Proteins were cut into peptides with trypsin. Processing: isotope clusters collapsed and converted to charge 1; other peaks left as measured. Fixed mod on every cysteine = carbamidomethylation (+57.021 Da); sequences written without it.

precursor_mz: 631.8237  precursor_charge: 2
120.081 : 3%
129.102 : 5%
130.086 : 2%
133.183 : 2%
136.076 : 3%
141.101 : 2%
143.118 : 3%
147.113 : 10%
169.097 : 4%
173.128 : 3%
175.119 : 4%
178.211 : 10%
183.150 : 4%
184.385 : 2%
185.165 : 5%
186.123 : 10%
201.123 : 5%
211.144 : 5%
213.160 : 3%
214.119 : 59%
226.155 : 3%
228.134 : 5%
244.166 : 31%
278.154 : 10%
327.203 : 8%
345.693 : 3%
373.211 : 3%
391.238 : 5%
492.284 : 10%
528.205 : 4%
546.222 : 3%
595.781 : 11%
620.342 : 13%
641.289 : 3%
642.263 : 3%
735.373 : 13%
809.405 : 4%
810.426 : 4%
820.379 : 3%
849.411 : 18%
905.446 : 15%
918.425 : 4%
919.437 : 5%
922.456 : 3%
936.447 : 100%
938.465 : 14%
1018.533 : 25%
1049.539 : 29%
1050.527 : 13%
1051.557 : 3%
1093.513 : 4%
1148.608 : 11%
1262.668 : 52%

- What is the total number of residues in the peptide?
  It has 12 residues.

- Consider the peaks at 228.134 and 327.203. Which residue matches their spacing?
  With a residue mass of 99.068, valine (V) matches the gap of 99.069.

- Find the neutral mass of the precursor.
  The value is 1261.633 Da, the product of (m/z − 1.00728) and 2.

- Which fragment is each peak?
  129.102 y(1)-H2O, 130.086 y(1)-NH3, 147.113 y(1), 226.155 y(2)-H2O, 228.134 b(2), 244.166 y(2), 327.203 b(3), 735.373 y(7), 936.447 y(9), 1148.608 y(11)

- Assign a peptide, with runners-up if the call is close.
  1) NIVNSMSATTPK	98%

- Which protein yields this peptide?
  Telomere-associated protein RIF1 (LOC113505627, A0A7E5WTS0, Trichoplusia ni), residues 1049 to 1060.